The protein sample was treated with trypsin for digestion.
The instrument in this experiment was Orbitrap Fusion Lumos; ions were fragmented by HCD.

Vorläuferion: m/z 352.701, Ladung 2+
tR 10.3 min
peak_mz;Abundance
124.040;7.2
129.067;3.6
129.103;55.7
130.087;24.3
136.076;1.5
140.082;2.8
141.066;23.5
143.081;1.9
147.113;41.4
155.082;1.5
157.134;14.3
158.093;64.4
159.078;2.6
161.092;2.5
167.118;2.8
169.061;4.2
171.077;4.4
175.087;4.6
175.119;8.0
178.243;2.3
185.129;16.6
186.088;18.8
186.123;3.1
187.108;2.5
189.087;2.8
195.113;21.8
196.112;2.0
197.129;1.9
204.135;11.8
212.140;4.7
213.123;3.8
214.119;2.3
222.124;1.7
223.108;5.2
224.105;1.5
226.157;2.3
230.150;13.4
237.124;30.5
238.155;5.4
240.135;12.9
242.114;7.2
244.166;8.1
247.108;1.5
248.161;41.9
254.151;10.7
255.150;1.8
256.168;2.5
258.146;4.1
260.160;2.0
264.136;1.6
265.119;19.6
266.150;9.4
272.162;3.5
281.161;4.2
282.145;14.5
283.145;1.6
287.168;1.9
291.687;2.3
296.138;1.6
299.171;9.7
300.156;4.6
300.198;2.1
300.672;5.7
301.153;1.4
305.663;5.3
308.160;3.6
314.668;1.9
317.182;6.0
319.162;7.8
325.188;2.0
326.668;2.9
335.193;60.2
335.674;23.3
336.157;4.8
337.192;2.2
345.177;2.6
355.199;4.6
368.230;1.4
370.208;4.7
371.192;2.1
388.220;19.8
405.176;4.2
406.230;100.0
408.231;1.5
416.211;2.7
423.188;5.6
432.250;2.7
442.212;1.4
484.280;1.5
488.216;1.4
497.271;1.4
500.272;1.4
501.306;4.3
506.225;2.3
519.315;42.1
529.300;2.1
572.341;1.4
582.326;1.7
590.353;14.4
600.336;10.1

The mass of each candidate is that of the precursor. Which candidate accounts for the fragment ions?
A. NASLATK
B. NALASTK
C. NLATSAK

B fits best. Matched b and y ions per candidate: 6 for A, 10 for B and 4 for C.

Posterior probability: 0.99
Labelled peaks: y(1)-H2O (129.103); y(1)-NH3 (130.087); internal AS-H2O (141.066); y(1) (147.113); internal AL-CO (157.134); a(2) (158.093); internal AS (159.078); internal ST-CO (161.092); b(2)-NH3 (169.061); internal ST-H2O (171.077); internal AL (185.129); b(2) (186.088); internal ST (189.087); y(2)-H2O (230.150); y(2) (248.161); internal LAS-H2O (254.151); internal ALA (256.168); y(5)^2 (260.160); internal LAS (272.162); b(3)-H2O (281.161); b(3)-NH3 (282.145); y(6)-NH3^2 (287.168); b(3) (299.171); y(3)-H2O (317.182); y(3) (335.193); b(4) (370.208); y(4)-H2O (388.220); y(4) (406.230); y(5)-H2O (501.306); y(5) (519.315); y(6)-H2O (572.341); y(6) (590.353)